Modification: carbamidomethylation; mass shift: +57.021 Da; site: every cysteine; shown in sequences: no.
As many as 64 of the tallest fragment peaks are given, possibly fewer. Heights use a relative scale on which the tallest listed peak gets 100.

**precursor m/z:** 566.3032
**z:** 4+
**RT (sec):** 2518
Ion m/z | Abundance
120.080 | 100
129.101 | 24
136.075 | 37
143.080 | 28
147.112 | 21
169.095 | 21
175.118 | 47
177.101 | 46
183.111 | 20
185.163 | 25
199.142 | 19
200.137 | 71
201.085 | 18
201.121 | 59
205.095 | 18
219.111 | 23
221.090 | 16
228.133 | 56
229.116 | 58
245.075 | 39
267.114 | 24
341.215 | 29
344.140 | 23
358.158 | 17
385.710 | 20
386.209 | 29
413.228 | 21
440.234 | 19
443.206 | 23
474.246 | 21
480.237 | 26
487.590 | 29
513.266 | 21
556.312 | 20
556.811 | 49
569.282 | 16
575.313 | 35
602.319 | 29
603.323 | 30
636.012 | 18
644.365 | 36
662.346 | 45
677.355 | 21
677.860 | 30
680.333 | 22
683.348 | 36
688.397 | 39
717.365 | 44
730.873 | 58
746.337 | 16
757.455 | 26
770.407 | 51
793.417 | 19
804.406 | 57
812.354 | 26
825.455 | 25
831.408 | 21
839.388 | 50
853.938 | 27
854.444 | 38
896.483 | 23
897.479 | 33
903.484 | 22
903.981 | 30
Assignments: {"175.118": "y1", "575.313": "y5", "688.397": "y6", "825.455": "y7", "413.228": "y7^2", "662.346": "y12^2", "730.873": "y13^2", "487.590": "y13^3", "804.406": "y14^2", "853.938": "y15^2", "903.484": "y16^2", "229.116": "b2", "358.158": "b3", "201.121": "a2", "344.140": "internal-DEV", "120.080": "imm(F)", "854.444": "y15^2+i", "903.981": "y16^2+i"}
Candidate peptides:
#1 IDEVVVFHGLEAQHIESIAR	0.99
Chemical formula: C101H160N28O31; Mass error: +1.4 ppm; Backbone bonds with an ion: 11 of 19; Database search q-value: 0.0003; Measured neutral mass: 2261.184 Da; Order taken from the database: I1-D2, G9-Q13, E16-A19

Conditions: The digesting enzyme was trypsin. Recorded with HCD fragmentation (instrument: Orbitrap Exploris 480).